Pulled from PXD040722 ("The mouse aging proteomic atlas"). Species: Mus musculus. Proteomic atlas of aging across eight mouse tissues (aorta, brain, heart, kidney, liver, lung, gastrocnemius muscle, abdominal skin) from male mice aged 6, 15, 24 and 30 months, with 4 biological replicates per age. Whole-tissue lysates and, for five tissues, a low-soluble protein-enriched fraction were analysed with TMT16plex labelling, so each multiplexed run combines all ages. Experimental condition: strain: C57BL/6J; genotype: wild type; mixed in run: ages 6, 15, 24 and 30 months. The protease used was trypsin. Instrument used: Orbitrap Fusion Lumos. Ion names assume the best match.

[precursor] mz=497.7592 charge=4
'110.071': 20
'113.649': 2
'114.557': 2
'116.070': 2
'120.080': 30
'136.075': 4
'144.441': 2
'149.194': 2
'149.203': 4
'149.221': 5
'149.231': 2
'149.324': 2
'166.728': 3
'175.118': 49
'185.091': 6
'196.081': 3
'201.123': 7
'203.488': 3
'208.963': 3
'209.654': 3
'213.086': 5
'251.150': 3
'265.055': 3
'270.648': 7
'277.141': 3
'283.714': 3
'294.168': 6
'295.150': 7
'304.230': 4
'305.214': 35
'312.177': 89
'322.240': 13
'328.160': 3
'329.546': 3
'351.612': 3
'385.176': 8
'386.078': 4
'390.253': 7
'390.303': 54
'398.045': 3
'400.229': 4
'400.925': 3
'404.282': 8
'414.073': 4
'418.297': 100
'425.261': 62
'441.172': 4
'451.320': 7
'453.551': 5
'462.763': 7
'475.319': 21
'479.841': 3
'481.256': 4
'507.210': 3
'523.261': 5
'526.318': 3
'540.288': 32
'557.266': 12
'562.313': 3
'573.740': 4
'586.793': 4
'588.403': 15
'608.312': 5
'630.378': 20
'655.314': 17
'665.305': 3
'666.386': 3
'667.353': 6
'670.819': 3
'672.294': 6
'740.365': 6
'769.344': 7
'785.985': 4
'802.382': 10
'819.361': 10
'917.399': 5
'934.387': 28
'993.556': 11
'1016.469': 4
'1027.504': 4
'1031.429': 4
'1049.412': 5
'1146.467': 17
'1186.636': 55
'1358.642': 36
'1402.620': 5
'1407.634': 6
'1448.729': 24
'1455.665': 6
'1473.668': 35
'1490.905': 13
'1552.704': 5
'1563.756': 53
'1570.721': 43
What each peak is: y1+ +R 175.118, y2+ +H 312.177, y3+ +I 425.261, y4+ +D 540.288, y4++ 270.648, y5+ +D 655.314, y5++ 328.160, y6+ +F 802.382, y8+ +VD 1016.469, y9++ +R 586.793, y11+ +GE 1358.642, y11+++ 453.551, y12+ +D 1473.668, y13+ +P 1570.721, b1+ +[TMTpro]-I 418.297, b3+ +PD 630.378, b8+ 1186.636, b9++ +F 667.353, b10+ +D 1448.729, b11+ +D 1563.756, y2-H2O+ 294.168, y2-NH3+ 295.150, y4-NH3+ 523.261, y11-H2O++ 670.819, y12-H2O+ 1455.665, y13-H2O+ 1552.704, a1+ 390.303, PD-CO internal 185.091, PD internal 213.086, IH internal 251.150, imm. H 110.071, imm. F 120.080, intact tag 305.214
Best hit: [TMTpro]-IPDGERVDFDDIHR, 0.99
PTMs: a TMTpro tag on the N-terminus | Precursor error: -0.4 ppm | Explained intensity: 71% | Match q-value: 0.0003 | Order not fixed by the main ion series: G4-E5, V7-D8